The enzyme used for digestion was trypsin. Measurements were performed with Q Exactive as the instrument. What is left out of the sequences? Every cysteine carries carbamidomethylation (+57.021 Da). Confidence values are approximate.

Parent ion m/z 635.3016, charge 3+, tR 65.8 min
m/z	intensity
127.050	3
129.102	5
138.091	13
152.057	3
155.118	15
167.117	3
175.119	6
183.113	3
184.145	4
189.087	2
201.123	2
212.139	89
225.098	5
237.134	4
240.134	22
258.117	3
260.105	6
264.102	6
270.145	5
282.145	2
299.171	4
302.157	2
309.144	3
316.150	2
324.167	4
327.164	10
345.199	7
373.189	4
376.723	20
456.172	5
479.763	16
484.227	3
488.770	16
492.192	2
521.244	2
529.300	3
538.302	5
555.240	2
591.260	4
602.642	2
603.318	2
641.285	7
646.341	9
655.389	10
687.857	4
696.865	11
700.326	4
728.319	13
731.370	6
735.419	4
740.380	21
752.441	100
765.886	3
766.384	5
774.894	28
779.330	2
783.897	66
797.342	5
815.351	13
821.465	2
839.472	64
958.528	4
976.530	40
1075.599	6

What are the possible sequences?
GS(ph)ISSTSEVHSPPNVGLR
Confidence: 90%
Lower-ranked matches: GSIS(ph)STSEVHSPPNVGLR (confidence 5%)
Localization is not certain.

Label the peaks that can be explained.
752.441 [y7] | 783.897 [y15^2] | 839.472 [y8] | 976.530 [y9] | 774.894 [y15-H2O^2] | 240.134 [b3-H3PO4] | 740.380 [y14^2] | 376.723 [y7^2] | 488.770 [y9^2] | 479.763 [y9-H2O^2] | 696.865 [y13^2] | 655.389 [y6] | 327.164 [b4-H3PO4] | 646.341 [y12^2] | 1075.599 [y10] | 175.119 [y1] | 731.370 [y14-H2O^2] | 225.098 [internal HS] | 538.302 [y10^2] | 735.419 [y7-NH3] | 237.134 [internal VH] | 324.167 [internal VHS] | 687.857 [y13-H2O^2] | 958.528 [y9-H2O] | 484.227 [b10-H3PO4^2] | 127.050 [b2-H3PO4] | 183.113 [internal IS-H2O] | 529.300 [y10-H2O^2] | 821.465 [y8-H2O] | 282.145 [internal SPP] | 189.087 [internal ST] | 201.123 [internal IS] | 316.150 [internal SEV] | 602.642 [precursor-H3PO4^3]